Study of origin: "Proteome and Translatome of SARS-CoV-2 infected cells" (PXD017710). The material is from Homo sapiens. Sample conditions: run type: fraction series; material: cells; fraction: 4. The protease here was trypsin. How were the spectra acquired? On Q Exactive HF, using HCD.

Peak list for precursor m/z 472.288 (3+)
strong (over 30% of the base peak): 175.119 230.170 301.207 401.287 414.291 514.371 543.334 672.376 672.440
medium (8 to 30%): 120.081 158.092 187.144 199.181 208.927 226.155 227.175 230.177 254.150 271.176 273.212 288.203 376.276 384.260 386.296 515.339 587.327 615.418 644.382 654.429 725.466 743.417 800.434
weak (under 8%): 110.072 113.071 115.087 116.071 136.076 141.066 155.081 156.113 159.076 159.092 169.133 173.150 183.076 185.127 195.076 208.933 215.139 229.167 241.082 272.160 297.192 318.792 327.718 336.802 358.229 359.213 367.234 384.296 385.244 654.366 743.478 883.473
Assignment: [TMT6plex]-ALEEAGTILLR
How sure: firm
Modified residues: a TMT 6/10/11-plex tag on the N-terminus
Elemental formula: C60[13C]4H112N15[15N]O19
Calculated monoisotopic mass: 1413.8394 Da
Share of listed intensity explained: 80%
Source protein: tRNA endonuclease ANKZF1 (ANKZF1, Q9H8Y5)
Protein positions: 287-297
Observed mass: 1413.842 Da
Peaks accounted for:
543.33 b3
672.38 b4
414.29 b2
401.29 y3
301.21 b1
175.12 y1
230.17 whole tag
672.44 y6
514.37 y4
644.38 a4
515.34 a3
654.43 y6-H2O
288.20 y2
271.18 y2-NH3
254.15 internal-GTI-H2O
386.30 a2
273.21 a1
199.18 internal-IL-CO
158.09 y1-NH3
227.18 internal-IL
187.14 internal-TI-CO
800.43 b6
615.42 y5
725.47 y7-H2O
384.26 y3-NH3
743.42 b5
883.47 b7-H2O
327.72 y6-H2O 2+
743.48 y7
654.37 b4-H2O
159.08 internal-GT
215.14 internal-TI
272.16 internal-GTI
385.24 internal-GTIL
141.07 internal-GT-H2O